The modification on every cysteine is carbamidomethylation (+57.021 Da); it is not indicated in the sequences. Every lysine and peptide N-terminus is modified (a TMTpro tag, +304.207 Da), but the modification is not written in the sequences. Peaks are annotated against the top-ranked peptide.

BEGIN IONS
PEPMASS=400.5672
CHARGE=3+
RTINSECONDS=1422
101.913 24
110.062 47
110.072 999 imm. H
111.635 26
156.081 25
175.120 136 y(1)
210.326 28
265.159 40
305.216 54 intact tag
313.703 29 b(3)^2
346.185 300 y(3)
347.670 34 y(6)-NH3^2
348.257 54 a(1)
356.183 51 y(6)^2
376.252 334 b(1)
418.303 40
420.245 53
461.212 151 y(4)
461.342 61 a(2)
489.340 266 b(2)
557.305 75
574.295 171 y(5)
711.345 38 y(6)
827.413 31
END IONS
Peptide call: ALHLDGNR (prob. 0.99)
Modified residues: only the fixed ones | Chemical formula: C45[13C]7H87N15[15N]2O15 | Theoretical neutral mass: 1198.6743 Da | Explained intensity: 87% | Cleavages seen: 6 of 7 | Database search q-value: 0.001 | Protein match: Leucine-rich repeat and fibronectin type-III domain-containing protein 3 (Lrfn3, Q8BLY3) | Protein positions: 111-118 | Measured neutral mass: 1198.680 Da | Order not fixed by the main ion series: G6-N7

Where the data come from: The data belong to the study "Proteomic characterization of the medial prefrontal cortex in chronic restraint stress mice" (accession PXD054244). The sample material stems from Mus musculus. Experimental condition: material: medial prefrontal cortex. Cleavage enzyme: trypsin. Instrument of acquisition: Orbitrap Fusion Lumos.